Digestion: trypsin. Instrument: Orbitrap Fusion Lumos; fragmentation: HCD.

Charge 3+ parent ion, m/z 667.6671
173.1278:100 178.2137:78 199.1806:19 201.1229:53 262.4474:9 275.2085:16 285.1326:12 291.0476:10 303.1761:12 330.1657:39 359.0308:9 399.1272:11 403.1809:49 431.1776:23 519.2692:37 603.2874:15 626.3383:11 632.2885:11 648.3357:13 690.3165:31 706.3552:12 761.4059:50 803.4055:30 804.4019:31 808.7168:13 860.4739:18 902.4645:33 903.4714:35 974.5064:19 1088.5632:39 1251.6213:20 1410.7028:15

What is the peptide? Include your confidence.
SIEVYSAYNNVK[+114.0429]AC[+57.0215]LR, probability 0.99

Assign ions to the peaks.
y4 = 519.2692, y5 = 761.4059, y6 = 860.4739, y8 = 1088.5632, y9 = 1251.6213, b2 = 201.1229, b3 = 330.1657, a2 = 173.1278

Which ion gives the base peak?
Peak at m/z 173.1278, assigned a2: the first 2 residues (SI), charge 1+, minus CO.

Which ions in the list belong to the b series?
b2 and b3.